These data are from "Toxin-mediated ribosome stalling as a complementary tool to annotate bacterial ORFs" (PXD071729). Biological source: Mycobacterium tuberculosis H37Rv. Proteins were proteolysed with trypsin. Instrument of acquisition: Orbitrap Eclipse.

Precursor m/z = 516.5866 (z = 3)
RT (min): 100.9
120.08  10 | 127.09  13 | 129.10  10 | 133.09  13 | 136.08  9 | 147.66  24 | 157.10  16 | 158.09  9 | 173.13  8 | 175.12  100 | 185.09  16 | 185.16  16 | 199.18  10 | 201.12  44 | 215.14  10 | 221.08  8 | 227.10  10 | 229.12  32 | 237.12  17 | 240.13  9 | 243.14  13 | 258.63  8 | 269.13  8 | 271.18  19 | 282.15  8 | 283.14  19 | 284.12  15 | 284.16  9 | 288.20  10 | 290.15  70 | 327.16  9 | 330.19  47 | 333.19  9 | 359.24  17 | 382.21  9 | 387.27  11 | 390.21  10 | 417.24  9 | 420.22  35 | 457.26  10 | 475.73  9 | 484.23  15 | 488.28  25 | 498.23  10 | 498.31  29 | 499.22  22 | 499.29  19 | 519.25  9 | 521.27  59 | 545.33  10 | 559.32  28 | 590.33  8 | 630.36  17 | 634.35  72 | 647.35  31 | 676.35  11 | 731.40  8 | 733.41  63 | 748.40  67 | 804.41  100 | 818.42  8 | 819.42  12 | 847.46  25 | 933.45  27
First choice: TYQQEPGNAAEALR (probable)
Modifications: none
Formula: C65H102N20O24
Precursor error: +0.2 ppm
Intensity explained: 18%
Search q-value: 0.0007
Protein: Delta-aminolevulinic acid dehydratase (hemB, P9WMP5)
Position in protein: 225-238
Observed mass: 1546.738 Da
Residues whose order the peaks leave open: T1-N8
Fragment annotation:
y1: 175.12
y2: 288.20
y3: 359.24
y4: 488.28
y5: 559.32
y6: 630.36
y1-NH3: 158.09
y2-NH3: 271.18
a2: 237.12
immonium Y: 136.08